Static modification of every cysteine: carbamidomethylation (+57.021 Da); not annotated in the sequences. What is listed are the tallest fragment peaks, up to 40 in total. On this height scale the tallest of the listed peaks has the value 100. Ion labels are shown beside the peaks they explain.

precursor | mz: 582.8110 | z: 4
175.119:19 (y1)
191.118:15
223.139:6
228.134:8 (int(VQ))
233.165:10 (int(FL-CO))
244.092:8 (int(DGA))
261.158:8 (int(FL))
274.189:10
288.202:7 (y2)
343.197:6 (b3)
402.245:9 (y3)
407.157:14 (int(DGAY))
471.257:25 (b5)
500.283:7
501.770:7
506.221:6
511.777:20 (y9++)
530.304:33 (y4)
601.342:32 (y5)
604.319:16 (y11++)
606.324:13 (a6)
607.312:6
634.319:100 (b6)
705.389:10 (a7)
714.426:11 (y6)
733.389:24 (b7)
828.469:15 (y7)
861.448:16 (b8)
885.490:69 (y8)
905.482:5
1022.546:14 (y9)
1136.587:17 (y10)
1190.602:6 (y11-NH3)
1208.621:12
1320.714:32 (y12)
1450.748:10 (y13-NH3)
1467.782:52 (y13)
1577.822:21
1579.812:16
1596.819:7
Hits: {"KVDGAYVQFLANHGNLAQNIR": "secure, 99%"}
Modifications: none
Chemical formula: C103H162N32O30
Calculated mass: 2327.2135 Da
Precursor error: +0.6 ppm
Bonds covered: 17 of 20
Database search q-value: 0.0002
From protein: Uncharacterized protein (BJF96_g7221, A0A2J8BXG0)
Position in protein: 191-211
Species: Verticillium dahliae
Neutral mass: 2327.215 Da
Peptide ends: one end was not made by the enzyme
Residues the ladder does not order: K1-D3, G4-A5

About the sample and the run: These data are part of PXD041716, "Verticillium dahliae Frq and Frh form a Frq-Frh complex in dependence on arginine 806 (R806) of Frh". Organism: Verticillium dahliae JR2. Sample conditions: strain: JR2; material: mycelium; medium: simulated xylem medium; time: 2 days; extract: GFP pull-down eluate. The protease used was trypsin. The instrument used was Q Exactive HF. Note that fragments of known charge are reported as if singly charged.